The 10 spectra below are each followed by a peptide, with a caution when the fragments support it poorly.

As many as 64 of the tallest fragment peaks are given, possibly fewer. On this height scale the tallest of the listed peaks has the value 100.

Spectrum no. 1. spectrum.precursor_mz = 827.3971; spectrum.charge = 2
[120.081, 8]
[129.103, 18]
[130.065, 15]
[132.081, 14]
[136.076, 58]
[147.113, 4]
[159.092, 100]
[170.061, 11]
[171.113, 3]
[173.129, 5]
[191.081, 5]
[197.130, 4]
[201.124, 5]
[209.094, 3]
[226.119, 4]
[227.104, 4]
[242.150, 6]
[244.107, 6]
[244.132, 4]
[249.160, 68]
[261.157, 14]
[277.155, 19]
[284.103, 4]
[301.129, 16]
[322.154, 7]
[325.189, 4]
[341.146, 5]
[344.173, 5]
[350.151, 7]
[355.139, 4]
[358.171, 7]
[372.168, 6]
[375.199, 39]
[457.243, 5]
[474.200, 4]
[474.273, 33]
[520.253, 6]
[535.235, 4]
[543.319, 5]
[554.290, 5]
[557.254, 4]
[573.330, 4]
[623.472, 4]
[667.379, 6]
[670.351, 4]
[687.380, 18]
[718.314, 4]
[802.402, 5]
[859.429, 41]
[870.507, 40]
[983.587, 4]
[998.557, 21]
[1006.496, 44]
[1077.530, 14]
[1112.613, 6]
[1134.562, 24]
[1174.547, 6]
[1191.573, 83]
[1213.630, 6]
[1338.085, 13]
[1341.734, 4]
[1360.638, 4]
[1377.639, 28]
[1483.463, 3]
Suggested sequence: IYWGGAFGDNVVNNK (probable)
Observed mass: 1652.780 Da
Labelled peaks: [(159.092, "Imm-W"), (1191.573, "y12+"), (249.160, "a2+"), (136.076, "Imm-Y"), (1006.496, "y9+"), (859.429, "y8+"), (375.199, "y3+"), (474.273, "y4+"), (1377.639, "y13+"), (1134.562, "y11+"), (277.155, "b2+"), (687.380, "y6+"), (129.103, "y1-H2O+"), (301.129, "internal-WGG"), (1077.530, "y10+"), (261.157, "y2+"), (120.081, "Imm-F"), (358.171, "y3-NH3+"), (322.154, "internal-YW-CO"), (350.151, "internal-YW"), (244.107, "internal-WG"), (372.168, "internal-WGGA"), (520.253, "b4+"), (1174.547, "y12-NH3+"), (802.402, "y7+"), (457.243, "y4-NH3+"), (670.351, "y6-NH3+"), (147.113, "y1+"), (244.132, "y2-NH3+"), (1360.638, "y13-NH3+"), (573.330, "y5+")]

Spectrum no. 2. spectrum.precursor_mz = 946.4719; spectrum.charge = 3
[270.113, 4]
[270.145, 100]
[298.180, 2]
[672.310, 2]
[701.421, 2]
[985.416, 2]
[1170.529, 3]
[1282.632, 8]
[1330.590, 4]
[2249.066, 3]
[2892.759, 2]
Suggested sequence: SPLQNSQDDALIKEADEVVDASQLPPG selected as M+1 (uncertain)
Observed mass: 2836.394 Da (M+1 peak)
Labelled peaks: [(270.145, "y3+"), (1282.632, "b12+"), (985.416, "b9+"), (298.180, "b3+")]

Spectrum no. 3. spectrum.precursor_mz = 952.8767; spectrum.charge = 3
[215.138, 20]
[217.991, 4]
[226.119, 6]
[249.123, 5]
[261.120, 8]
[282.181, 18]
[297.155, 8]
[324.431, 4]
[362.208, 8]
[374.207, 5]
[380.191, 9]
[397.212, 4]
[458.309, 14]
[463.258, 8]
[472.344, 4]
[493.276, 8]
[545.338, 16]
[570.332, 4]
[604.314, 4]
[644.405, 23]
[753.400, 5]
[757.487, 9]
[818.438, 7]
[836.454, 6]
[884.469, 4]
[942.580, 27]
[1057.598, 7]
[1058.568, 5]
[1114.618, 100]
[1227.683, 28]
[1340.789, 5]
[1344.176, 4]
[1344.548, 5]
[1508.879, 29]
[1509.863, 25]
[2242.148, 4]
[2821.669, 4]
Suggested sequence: TLFTPYLPQATLPALLGDGQLVSGILR selected as M+2 (secure)
Observed mass: 2855.608 Da (M+2 peak)
Labelled peaks: [(1114.618, "y11+"), (1508.879, "y15+"), (942.580, "y9+"), (644.405, "y6+"), (215.138, "b2+"), (282.181, "internal-LPA"), (545.338, "y5+"), (458.309, "y4+"), (757.487, "y7+"), (463.258, "b4+"), (297.155, "internal-PQA"), (362.208, "b3+"), (261.120, "internal-PY"), (818.438, "b7-H2O+"), (1057.598, "y10+"), (836.454, "b7+"), (226.119, "internal-PQ"), (249.123, "internal-FT"), (374.207, "internal-PYL"), (1340.789, "y13+")]

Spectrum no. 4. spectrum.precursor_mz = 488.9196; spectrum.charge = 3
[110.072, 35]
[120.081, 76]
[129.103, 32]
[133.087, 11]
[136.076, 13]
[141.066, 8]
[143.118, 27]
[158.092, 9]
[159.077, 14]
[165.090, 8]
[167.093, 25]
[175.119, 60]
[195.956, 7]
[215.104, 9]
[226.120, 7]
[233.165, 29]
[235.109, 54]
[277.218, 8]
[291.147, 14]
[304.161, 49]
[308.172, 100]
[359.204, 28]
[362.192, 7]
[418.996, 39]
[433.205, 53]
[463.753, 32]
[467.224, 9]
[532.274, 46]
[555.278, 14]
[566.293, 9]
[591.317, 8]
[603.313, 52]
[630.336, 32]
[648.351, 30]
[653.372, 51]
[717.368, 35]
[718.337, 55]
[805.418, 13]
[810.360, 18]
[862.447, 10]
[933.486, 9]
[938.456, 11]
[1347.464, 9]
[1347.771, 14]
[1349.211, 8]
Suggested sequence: (+57.02)-IHPVGSVDAVEER (uncertain); IH(+57.02)PVGSVDAVEER (outside chance)
The fragments leave the site open.
Observed mass: 1463.737 Da
Labelled peaks, taking the likeliest candidate: [(308.172, "b2+"), (175.119, "y1+"), (718.337, "y6+"), (433.205, "y3+"), (603.313, "y5+"), (304.161, "y2+"), (532.274, "y4+"), (110.072, "Imm-H"), (630.336, "b6-H2O+"), (648.351, "b6+"), (143.118, "a1+"), (555.278, "internal-PVGSVD"), (862.447, "b8+"), (215.104, "internal-VD"), (158.092, "y1-NH3+"), (933.486, "b9+")]

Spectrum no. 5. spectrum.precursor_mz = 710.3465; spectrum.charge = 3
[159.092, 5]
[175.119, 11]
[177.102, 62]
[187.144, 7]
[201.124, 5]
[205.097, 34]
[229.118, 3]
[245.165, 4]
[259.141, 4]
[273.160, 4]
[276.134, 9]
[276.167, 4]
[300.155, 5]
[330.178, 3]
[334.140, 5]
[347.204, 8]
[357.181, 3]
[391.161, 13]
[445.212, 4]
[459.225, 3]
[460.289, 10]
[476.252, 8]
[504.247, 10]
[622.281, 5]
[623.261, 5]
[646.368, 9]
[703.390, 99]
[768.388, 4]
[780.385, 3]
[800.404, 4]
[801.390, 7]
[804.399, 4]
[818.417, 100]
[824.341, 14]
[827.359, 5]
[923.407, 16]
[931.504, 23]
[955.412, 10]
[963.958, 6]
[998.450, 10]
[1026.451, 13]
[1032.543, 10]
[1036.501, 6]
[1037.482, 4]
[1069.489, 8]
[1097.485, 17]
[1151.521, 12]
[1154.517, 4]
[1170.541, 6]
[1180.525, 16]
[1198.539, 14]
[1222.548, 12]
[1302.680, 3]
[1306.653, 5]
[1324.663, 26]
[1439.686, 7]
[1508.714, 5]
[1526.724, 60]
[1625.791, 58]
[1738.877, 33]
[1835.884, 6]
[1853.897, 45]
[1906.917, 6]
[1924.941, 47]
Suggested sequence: unassigned
Observed mass: 2128.018 Da

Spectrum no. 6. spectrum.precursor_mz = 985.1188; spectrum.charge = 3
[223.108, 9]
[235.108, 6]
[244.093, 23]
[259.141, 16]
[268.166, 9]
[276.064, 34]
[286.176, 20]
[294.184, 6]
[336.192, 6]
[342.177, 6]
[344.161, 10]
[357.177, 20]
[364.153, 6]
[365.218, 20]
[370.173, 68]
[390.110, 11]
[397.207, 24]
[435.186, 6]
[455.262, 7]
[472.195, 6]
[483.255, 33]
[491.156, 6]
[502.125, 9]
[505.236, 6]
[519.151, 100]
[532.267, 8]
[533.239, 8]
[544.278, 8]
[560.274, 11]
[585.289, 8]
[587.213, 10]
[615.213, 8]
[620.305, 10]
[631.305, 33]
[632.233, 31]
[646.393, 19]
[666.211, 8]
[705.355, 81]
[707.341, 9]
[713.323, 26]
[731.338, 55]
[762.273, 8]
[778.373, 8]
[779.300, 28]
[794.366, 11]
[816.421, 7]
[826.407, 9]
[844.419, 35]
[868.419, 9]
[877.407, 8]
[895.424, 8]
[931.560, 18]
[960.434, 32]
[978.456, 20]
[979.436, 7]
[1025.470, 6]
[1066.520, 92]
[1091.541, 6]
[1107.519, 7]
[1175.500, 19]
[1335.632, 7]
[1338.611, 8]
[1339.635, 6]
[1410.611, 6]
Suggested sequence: DC(+57.02)NEIFPVAEYAYTTIPTYPSGQIGF (probable)
Observed mass: 2952.335 Da
Termini: one end was not made by the enzyme
Labelled peaks: [(519.151, "b4+"), (1066.520, "y10+"), (705.355, "y7+"), (370.173, "internal-PSGQ"), (276.064, "b2+"), (483.255, "internal-PSGQI"), (631.305, "internal-PVAEYA"), (632.233, "b5+"), (779.300, "b6+"), (397.207, "internal-PVAE"), (357.177, "internal-NEI"), (1175.500, "b10+"), (390.110, "b3+"), (560.274, "internal-PVAEY"), (268.166, "internal-PVA"), (868.419, "y8+"), (223.108, "y2+"), (502.125, "b4-NH3+"), (615.213, "b5-NH3+"), (762.273, "b6-NH3+"), (336.192, "y3+"), (491.156, "a4+"), (435.186, "internal-AEYA")]

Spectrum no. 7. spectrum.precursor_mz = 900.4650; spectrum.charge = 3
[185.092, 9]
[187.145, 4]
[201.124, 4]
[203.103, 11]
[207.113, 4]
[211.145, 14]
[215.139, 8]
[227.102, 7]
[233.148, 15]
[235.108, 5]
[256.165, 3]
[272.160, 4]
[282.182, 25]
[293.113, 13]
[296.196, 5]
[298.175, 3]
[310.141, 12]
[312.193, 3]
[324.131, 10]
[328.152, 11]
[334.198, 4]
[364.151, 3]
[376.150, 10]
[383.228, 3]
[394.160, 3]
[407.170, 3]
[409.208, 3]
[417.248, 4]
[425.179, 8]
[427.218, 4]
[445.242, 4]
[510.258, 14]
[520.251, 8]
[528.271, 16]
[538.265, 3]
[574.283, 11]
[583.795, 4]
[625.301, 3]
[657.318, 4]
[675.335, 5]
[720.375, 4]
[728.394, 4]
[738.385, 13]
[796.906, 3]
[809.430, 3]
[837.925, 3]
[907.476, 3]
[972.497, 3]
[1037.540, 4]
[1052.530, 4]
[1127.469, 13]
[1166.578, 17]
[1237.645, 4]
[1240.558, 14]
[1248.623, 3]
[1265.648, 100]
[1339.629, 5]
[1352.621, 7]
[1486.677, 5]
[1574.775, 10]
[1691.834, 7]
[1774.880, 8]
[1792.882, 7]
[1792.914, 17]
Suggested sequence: DAHTISLK(+57.02)ENVPETVTPLAYETTI (uncertain); DAHTISLKE(+57.02)NVPETVTPLAYETTI (outside chance)
The fragments leave the site open.
Observed mass: 2698.373 Da
Labelled peaks, taking the likeliest candidate: [(1265.648, "b11+"), (282.182, "internal-PLA"), (1792.914, "b16+"), (1166.578, "b10+"), (233.148, "y2+"), (211.145, "internal-PL"), (293.113, "internal-YE"), (738.385, "b7+"), (310.141, "internal-PET-H2O"), (328.152, "internal-PET"), (203.103, "internal-TT"), (376.150, "internal-YET-H2O"), (1574.775, "b14-H2O+"), (324.131, "b3+"), (185.092, "internal-TT-H2O"), (1774.880, "b16-H2O+"), (425.179, "b4+"), (520.251, "b5-H2O+"), (215.139, "y2-H2O+"), (227.102, "internal-PE"), (1691.834, "b15+"), (675.335, "internal-PLAYET"), (235.108, "internal-AY"), (207.113, "internal-AY-CO"), (720.375, "b7-H2O+"), (1052.530, "b9+"), (334.198, "y3+"), (427.218, "internal-VPET"), (1037.540, "b19++"), (201.124, "internal-IS"), (445.242, "internal-PLAY"), (583.795, "b10++"), (1248.623, "b11-NH3+"), (625.301, "b6+"), (298.175, "internal-VTP"), (538.265, "b5+"), (837.925, "b15-NH3++"), (796.906, "b14++"), (407.170, "b4-H2O+"), (394.160, "internal-YET"), (907.476, "y8+"), (383.228, "internal-TPLA"), (364.151, "internal-AYE"), (312.193, "internal-TPL"), (972.497, "y17-H2O++")]

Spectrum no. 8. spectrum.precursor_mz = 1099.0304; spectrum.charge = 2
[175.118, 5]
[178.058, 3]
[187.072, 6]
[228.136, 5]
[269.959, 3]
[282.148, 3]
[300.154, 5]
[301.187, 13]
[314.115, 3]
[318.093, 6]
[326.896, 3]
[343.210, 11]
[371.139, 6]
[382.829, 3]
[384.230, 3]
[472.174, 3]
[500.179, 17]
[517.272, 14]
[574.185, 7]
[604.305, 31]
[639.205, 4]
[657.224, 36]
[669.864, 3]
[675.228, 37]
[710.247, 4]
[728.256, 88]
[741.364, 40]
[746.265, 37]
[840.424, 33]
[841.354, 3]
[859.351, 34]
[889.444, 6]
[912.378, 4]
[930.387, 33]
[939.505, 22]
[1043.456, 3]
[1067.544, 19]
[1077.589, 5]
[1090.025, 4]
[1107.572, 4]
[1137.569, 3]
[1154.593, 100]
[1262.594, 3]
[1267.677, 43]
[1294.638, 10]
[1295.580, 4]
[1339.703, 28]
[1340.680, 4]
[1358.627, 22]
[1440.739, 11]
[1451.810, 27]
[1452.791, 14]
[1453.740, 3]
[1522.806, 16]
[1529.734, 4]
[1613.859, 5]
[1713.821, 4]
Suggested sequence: C(+39.99)ISDDTALAISQVVHSSSPAR (favoured)
Observed mass: 2196.046 Da
Labelled peaks: [(1154.593, "y11+"), (728.256, "b7-H2O+"), (1267.677, "y12+"), (741.364, "y7+"), (675.228, "b6+"), (746.265, "b7+"), (657.224, "b6-H2O+"), (859.351, "b8+"), (840.424, "y8+"), (930.387, "b9+"), (604.305, "y6+"), (1451.810, "y14+"), (939.505, "y9+"), (1067.544, "y10+"), (517.272, "y5+"), (343.210, "y3+"), (574.185, "b5+"), (318.093, "internal-SDD"), (175.118, "y1+"), (228.136, "internal-QV"), (912.378, "b9-H2O+"), (1090.025, "p-H2O++"), (1137.569, "y11-NH3+"), (669.864, "y13++"), (1043.456, "b10+")]

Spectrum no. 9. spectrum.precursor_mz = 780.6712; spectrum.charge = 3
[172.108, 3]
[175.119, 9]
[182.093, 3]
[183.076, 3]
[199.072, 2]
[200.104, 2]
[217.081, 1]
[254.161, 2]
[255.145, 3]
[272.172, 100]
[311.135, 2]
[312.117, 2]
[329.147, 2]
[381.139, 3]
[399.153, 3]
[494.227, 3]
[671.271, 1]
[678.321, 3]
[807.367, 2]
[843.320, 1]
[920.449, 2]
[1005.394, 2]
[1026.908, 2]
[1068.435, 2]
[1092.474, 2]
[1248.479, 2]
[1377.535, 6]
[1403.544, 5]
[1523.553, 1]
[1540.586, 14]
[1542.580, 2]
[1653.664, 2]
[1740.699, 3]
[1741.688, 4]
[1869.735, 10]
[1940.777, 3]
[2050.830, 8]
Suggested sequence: QAESLYENQYGDLEQYDPR with a sodium ion in place of a proton (+21.982 Da); the site is not settled (uncertain)
Observed mass: 2338.992 Da
Labelled peaks: [(272.172, "y2+"), (175.119, "y1+"), (2050.830, "b17-H2O+"), (1403.544, "b12-NH3+"), (255.145, "y2-NH3+"), (172.108, "a2+"), (183.076, "b2-NH3+"), (678.321, "y5+"), (399.153, "b4-NH3+"), (182.093, "b2-H2O+"), (200.104, "b2+"), (920.449, "y7+"), (254.161, "y2-H2O+"), (312.117, "b3-NH3+"), (199.072, "internal-ES-H2O"), (311.135, "b3-H2O+"), (807.367, "y6+"), (1068.435, "b9-NH3+"), (329.147, "b3+"), (217.081, "internal-ES")]

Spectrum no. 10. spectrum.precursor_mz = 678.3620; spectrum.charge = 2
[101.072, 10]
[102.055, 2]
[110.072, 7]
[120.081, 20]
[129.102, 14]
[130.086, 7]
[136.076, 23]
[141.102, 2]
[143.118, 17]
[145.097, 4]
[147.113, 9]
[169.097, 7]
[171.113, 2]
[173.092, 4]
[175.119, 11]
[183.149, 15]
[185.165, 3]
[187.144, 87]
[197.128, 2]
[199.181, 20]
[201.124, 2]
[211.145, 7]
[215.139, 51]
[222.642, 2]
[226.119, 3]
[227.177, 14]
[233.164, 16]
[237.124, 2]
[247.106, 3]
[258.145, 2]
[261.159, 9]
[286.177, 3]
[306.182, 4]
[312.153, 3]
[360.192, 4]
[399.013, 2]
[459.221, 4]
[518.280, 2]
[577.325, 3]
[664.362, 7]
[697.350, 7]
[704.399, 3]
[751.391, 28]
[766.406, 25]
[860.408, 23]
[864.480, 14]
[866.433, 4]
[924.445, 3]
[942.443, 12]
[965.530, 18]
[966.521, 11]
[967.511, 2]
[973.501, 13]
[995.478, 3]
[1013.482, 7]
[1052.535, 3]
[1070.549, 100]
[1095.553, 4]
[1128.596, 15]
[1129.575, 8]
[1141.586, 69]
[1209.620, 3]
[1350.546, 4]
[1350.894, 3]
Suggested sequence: TIAPIYAQLSEK and a sodium ion in place of a proton (+21.982 Da), position not fixed by the fragments (probable)
Observed mass: 1354.709 Da
Labelled peaks: [(1070.549, "y9+"), (187.144, "a2+"), (1141.586, "y10+"), (215.139, "b2+"), (136.076, "Imm-Y"), (860.408, "y7+"), (183.149, "internal-PI-CO"), (129.102, "y1-H2O+"), (973.501, "y8+"), (101.072, "Imm-Q"), (147.113, "y1+"), (697.350, "y6+"), (130.086, "y1-NH3+"), (211.145, "internal-PI"), (169.097, "internal-AP"), (286.177, "b3+"), (1052.535, "y9-H2O+"), (1209.620, "b11+"), (201.124, "internal-LS"), (197.128, "b2-H2O+"), (141.102, "internal-AP-CO")]

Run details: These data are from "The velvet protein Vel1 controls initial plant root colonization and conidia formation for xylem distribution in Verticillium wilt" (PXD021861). The origin of the sample is Verticillium dahliae JR2. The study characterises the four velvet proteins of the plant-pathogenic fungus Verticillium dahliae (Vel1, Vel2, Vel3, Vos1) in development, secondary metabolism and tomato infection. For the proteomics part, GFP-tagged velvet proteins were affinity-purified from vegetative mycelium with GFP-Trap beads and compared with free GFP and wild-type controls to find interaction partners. Proteolysis was carried out with trypsin. The measurements were made on Q Exactive HF. These are deconvoluted peaks, so an ion of higher charge, the precursor included, can appear at its 1+ m/z.